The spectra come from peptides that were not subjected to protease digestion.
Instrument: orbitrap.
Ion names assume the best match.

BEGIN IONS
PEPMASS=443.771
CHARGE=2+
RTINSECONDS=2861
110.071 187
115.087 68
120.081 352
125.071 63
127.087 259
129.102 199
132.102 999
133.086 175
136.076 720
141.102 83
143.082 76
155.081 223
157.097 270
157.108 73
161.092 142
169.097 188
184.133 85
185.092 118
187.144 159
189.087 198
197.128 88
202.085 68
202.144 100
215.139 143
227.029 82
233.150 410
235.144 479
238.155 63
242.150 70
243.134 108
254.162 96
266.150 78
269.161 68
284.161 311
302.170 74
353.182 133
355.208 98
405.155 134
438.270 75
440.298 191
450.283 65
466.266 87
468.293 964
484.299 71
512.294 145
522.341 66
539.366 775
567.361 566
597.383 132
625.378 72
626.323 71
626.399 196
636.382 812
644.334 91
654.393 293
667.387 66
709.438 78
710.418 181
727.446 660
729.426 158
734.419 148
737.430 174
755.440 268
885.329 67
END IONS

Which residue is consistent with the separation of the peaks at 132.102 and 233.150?
Measured gap 101.048 versus residue mass 101.048: a match to threonine (T).

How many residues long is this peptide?
A total of 8 residues.

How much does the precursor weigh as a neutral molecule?
Result 885.527 Da; calc: (m/z − 1.00728) × 2.

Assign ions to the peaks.
132.102 y1 +L
233.150 y2 +T
254.162 b2 +RP
355.208 b3 +T
468.293 b4 +L
567.361 b5 +V
654.393 b6 +S
755.440 b7 +T
215.139 y2-H2O
302.170 y3-H2O
450.283 b4-H2O
636.382 b6-H2O
737.430 b7-H2O
440.298 a4
539.366 a5
626.399 a6
727.446 a7

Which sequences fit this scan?
RPTLVSTL - 99%

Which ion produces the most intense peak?
For m/z 132.102, the assignment is y1: the last residue (L), charge 1+.

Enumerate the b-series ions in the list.
b2, b3, b4, b5, b6 and b7.